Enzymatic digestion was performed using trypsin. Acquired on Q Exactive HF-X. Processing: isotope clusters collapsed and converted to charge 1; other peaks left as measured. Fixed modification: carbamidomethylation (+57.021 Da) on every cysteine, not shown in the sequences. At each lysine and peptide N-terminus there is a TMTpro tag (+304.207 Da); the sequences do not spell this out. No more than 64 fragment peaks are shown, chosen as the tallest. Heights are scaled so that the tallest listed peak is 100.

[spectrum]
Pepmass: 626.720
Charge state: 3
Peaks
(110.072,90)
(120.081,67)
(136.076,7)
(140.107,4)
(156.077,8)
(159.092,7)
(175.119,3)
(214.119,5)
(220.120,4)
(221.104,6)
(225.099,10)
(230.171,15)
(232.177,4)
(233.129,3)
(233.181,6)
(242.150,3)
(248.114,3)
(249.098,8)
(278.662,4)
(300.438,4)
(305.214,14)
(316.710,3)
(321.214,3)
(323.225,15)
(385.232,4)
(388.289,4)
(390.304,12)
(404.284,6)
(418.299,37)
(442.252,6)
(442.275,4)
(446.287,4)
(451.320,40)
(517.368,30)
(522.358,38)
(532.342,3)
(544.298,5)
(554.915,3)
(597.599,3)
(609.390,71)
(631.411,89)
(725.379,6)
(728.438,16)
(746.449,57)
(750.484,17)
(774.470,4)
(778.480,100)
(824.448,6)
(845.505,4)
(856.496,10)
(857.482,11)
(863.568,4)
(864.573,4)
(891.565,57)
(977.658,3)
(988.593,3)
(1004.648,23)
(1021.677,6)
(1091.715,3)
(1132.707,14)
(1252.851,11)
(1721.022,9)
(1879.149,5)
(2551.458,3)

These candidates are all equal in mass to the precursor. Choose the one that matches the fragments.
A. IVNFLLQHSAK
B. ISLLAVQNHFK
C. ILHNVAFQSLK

A, that is, IVNFLLQHSAK. In terms of matched b and y ions, the counts are 11 for A, 2 for B and 2 for C.

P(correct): 99%
Peak labels: imm H at 110.072, imm F at 120.081, int VN at 214.119, int HS at 225.099, int LQ at 242.150, intact tag at 305.214, a1 at 390.304, b1 at 418.299, y1 at 451.320, b2 at 517.368, y2 at 522.358, y3 at 609.390, b3 at 631.411, y4-H2O at 728.438, y4 at 746.449, a4 at 750.484, b4 at 778.480, y5-H2O at 856.496, y5-NH3 at 857.482, a5 at 863.568, b5 at 891.565, b6 at 1004.648, b7 at 1132.707